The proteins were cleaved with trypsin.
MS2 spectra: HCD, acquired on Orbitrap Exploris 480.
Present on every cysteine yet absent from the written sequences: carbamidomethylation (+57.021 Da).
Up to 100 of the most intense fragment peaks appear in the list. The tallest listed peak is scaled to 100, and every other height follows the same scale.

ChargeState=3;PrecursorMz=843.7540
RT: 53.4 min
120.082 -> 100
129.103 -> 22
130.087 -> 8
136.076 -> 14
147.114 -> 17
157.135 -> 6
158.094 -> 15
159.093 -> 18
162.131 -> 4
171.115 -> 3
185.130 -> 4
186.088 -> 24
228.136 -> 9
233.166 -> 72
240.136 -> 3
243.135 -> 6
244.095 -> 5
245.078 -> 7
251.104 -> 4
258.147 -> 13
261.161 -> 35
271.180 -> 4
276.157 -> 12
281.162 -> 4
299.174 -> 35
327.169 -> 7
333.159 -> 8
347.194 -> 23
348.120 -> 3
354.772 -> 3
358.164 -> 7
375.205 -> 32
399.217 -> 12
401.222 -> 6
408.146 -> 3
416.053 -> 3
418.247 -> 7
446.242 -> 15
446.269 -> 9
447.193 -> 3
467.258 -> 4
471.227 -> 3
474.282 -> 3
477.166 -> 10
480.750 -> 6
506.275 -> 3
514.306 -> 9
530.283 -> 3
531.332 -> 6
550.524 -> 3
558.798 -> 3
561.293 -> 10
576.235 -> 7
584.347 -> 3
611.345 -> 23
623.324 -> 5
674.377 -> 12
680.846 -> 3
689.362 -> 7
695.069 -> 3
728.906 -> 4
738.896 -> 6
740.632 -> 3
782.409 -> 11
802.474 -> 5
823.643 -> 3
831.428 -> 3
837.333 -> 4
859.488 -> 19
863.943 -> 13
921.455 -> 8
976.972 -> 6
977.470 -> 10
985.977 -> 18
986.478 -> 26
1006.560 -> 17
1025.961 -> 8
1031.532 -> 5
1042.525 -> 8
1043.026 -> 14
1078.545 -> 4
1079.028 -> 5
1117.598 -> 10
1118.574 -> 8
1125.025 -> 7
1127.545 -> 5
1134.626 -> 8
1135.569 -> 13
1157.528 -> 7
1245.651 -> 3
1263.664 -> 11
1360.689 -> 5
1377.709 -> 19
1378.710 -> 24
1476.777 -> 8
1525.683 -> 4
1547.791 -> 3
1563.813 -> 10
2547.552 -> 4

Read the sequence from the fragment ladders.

Since the precursor at m/z 843.7540 has charge 3+, its neutral mass is 2528.240 Da.

Starting from water plus a proton (19.018), the y series reads from the C-terminus:
y1 147.114: +128.096 = K
y2 276.157: +129.043 = E
y3 347.194: +71.037 = A
y4 446.269: +99.075 = V
y5 561.293: +115.024 = D
y6 674.377: +113.084 = L/I
y7 802.474: +128.097 = K
y8 859.488: +57.014 = G
y9 1006.560: +147.072 = F
y10 1134.626: +128.066 = Q
y11 1263.664: +129.038 = E
y12 1377.709: +114.045 = N
y13 1476.777: +99.068 = V
y14 1563.813: +87.036 = S
How far from the last y ion to MH+? 965.43 = a gap (residues unknown)

b series, reading in from the N-terminus, initial value a proton (1.007):
b2 261.161: +260.154 = a mass that would fit F + L/I
b3 375.205: +114.044 = N
b4 446.242: +71.037 = A

Given the precursor mass, the b ion at 446.242 and the y ion at 1563.813 break bonds that are 520.20 apart: a gap (residues unknown)

What the steps support is [260.154 Da]NA[520.20 Da]SVNEQFGKLDVAEK; they leave the rest open. L = Leu or Ile.

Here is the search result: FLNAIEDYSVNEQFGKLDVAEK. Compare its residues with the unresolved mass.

The gap of 260.154 is FL, calculated 260.152.
The gap of 520.20 is IEDY, calculated 520.217.
Its calculated mass is 2528.243 Da, and the precursor gives 2528.240.

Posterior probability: 99%
Peaks accounted for:
mz,ion
120.08,F immonium
129.10,y1-H2O
130.09,y1-NH3
136.08,Y immonium
147.11,y1
157.14,internal-AI-CO
158.09,internal-NA-CO
171.12,internal-VA
185.13,internal-AI
186.09,internal-NA
228.14,internal-LN
233.17,a2
243.14,internal-IE
244.10,internal-NE
245.08,internal-ED
251.10,internal-YS
258.15,y2-H2O
261.16,b2
276.16,y2
299.17,internal-LNA
333.16,internal-QFG
347.19,y3
358.16,internal-IED
375.21,b3
418.25,a4
446.24,b4
446.27,y4
471.23,internal-VNEQ
561.29,y5
623.32,y11-H2O++
674.38,y6
680.85,y12-NH3++
689.36,y12++
738.90,y13++
782.41,y14++
802.47,y7
859.49,y8
863.94,y15++
921.46,y16++
976.97,y17-H2O++
977.47,y17-NH3++
985.98,y17++
986.48,y17++ M+1
1006.56,y9
1042.53,y18++
1043.03,y18++ M+1
1117.60,y10-NH3
1134.63,y10
1245.65,y11-H2O
1263.66,y11
1360.69,y12-NH3
1377.71,y12
1378.71,y12 M+1
1476.78,y13
1563.81,y14